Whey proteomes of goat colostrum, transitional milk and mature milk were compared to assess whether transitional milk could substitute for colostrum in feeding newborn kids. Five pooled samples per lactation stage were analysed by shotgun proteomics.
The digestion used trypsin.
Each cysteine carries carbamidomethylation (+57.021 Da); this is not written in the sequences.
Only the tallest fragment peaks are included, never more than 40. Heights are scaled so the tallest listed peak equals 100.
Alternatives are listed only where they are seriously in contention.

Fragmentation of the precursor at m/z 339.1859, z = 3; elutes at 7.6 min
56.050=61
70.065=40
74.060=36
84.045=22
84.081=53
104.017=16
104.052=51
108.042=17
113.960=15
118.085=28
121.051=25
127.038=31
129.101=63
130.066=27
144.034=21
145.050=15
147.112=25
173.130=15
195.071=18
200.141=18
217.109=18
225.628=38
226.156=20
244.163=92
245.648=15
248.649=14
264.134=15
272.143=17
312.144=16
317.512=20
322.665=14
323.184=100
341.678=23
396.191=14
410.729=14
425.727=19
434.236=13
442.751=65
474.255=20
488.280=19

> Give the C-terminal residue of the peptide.
Lysine, i.e. K.

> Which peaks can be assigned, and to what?
147.112 (y1) | 74.060 (y1(2+)) | 244.163 (y2) | 442.751 (y7(2+)) | 272.143 (b4(2+)) | 322.665 (b5(2+)) | 129.101 (y1-H2O) | 226.156 (y2-H2O) | 434.236 (y7-NH3(2+)) | 70.065 (immonium P) | 84.045 (immonium Q-NH3) | 84.081 (immonium K-NH3) | 104.052 (immonium M)

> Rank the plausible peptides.
MKPWTQPK - probable, 95%

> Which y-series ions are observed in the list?
y1, y2 and y7.

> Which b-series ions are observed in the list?
b4 and b5.

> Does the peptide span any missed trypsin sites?
It has none.